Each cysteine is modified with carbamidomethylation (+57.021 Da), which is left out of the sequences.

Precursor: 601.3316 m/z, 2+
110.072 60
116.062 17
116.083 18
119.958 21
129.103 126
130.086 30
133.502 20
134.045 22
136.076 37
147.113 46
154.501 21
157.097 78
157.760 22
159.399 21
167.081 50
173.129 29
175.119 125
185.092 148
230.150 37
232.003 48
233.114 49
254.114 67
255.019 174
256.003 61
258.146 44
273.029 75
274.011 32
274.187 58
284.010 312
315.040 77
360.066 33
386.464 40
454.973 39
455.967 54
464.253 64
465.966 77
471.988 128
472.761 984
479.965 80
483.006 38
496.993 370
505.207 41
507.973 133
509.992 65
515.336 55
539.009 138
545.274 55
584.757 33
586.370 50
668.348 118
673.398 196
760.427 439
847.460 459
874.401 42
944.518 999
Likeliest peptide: SGIPSSSAQIVR (confidence 99%)
Modified residues: none
Theoretical neutral mass: 1200.6463 Da
Error: +2.0 ppm
From protein: Zinc finger protein 621 (ZNF621, Q6ZSS3)
Protein positions: 405-416
Organism: Homo sapiens
Measured neutral mass: 1200.649 Da
Identified fragments: 157.097 [PS-CO internal], 167.081 [PS-H2O internal], 175.119 [y1], 185.092 [PS internal], 230.150 [a3], 258.146 [b3], 274.187 [y2], 464.253 [y9-NH3²⁺], 472.761 [y9²⁺], 515.336 [y4], 586.370 [y5], 673.398 [y6], 760.427 [y7], 847.460 [y8], 944.518 [y9]

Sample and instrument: The sample originates from Homo sapiens. Acquired with HCD fragmentation.